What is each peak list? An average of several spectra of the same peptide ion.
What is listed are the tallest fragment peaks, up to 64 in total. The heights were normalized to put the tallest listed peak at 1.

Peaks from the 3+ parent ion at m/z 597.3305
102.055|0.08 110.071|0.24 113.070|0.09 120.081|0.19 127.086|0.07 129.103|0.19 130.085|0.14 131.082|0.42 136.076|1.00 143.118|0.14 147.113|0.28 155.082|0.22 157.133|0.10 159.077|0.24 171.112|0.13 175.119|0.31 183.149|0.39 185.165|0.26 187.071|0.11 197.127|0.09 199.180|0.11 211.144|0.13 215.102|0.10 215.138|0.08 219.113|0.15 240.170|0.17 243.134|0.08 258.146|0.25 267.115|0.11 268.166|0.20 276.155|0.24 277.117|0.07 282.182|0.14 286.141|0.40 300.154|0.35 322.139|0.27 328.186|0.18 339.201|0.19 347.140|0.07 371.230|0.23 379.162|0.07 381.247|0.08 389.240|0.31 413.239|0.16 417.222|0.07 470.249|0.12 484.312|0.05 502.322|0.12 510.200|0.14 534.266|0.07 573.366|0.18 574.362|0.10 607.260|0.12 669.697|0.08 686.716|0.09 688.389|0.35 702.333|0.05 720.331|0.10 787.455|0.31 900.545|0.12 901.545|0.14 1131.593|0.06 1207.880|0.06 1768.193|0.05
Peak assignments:
Imm-E: 102.06
int(GP-CO): 127.09
y1-H2O: 129.10
y1-NH3: 130.09
a2: 131.08
Imm-Y: 136.08
int(AV-CO): 143.12
y1: 147.11
int(GP): 155.08
b2: 159.08
int(AV): 171.11
int(PI-CO): 183.15
int(DA): 187.07
int(PI): 211.14
int(VD): 215.10
int(IE-CO): 215.14
int(IE): 243.13
y2-H2O: 258.15
int(GPI): 268.17
y2: 276.16
int(PIA): 282.18
int(VDA): 286.14
int(DAI): 300.15
b3: 322.14
int(LVD): 328.19
int(GPIA): 339.20
y3-H2O: 371.23
int(PIAV): 381.25
y3: 389.24
int(DAII): 413.24
y4-H2O: 484.31
y4: 502.32
b5: 510.20
y5: 573.37
y5 isotope: 574.36
b6: 607.26
y6: 688.39
b7-H2O: 702.33
b7: 720.33
y7: 787.46
y8: 900.55
Sequence: SAYMGPIAVLVDAIIEK
P(correct): 0.99
Formula: C82H136N18O24S | Calculated monoisotopic mass: 1788.9696 Da | Explained intensity: 75% | Bond coverage: 13 of 16 | Protein match: PTS system galactitol-specific EIIC component (gatC, P69831) | Order not shown by the fragments: S1-A2, M4-G5, A8-V9

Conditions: Taxon: Escherichia coli. The fragmentation method was HCD.